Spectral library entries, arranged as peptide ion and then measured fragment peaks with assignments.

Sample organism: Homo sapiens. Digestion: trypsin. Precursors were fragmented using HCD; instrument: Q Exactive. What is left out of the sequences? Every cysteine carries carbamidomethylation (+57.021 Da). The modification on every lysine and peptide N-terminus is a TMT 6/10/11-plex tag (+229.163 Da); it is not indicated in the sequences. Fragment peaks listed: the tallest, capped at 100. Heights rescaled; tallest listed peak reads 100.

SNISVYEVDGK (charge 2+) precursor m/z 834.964
• Mz 120.081 Int 4
• Mz 132.081 Int 4
• Mz 133.339 Int 4
• Mz 136.076 Int 28 <Imm-Y>
• Mz 138.055 Int 3
• Mz 140.369 Int 3
• Mz 144.960 Int 3
• Mz 159.092 Int 9
• Mz 168.066 Int 4
• Mz 175.086 Int 6
• Mz 175.119 Int 25
• Mz 176.160 Int 8
• Mz 178.050 Int 5
• Mz 186.153 Int 3
• Mz 187.318 Int 4
• Mz 188.160 Int 5
• Mz 188.402 Int 4
• Mz 201.123 Int 4
• Mz 210.087 Int 5
• Mz 230.170 Int 84 <whole tag>
• Mz 242.077 Int 8
• Mz 248.180 Int 8
• Mz 251.231 Int 4
• Mz 275.409 Int 4
• Mz 294.072 Int 6
• Mz 295.973 Int 4
• Mz 310.455 Int 4
• Mz 316.201 Int 4
• Mz 317.202 Int 8 <b(1)>
• Mz 356.167 Int 30
• Mz 367.228 Int 17
• Mz 376.275 Int 23 <y(1)>
• Mz 411.682 Int 5
• Mz 420.688 Int 18
• Mz 429.201 Int 5
• Mz 431.245 Int 36 <b(2)>
• Mz 433.297 Int 100 <y(2)>
• Mz 434.269 Int 5
• Mz 440.992 Int 5
• Mz 447.314 Int 8
• Mz 451.783 Int 10
• Mz 484.717 Int 27
• Mz 516.334 Int 23 <a(3)>
• Mz 544.328 Int 18 <b(3)>
• Mz 560.398 Int 8
• Mz 566.248 Int 5
• Mz 585.154 Int 7
• Mz 596.299 Int 10
• Mz 613.150 Int 8
• Mz 631.360 Int 24 <b(4)>
• Mz 647.390 Int 10 <y(4)>
• Mz 697.625 Int 5
• Mz 711.326 Int 18
• Mz 720.379 Int 5
• Mz 723.381 Int 10
• Mz 730.429 Int 22 <b(5)>
• Mz 746.865 Int 6
• Mz 771.156 Int 6
• Mz 776.432 Int 8 <y(5)>
• Mz 785.199 Int 18
• Mz 840.365 Int 19
• Mz 859.951 Int 7
• Mz 881.449 Int 8
• Mz 936.438 Int 7
• Mz 968.478 Int 23
• Mz 1022.536 Int 20 <b(7)>
• Mz 1114.877 Int 6
• Mz 1121.605 Int 7 <b(8)>
• Mz 1125.599 Int 20 <y(8)>
• Mz 1236.633 Int 18 <b(9)>
• Mz 1238.679 Int 7 <y(9)>
• Mz 1511.795 Int 8
• Mz 1512.794 Int 9
• Mz 1545.244 Int 7
Confidence in the match: 99%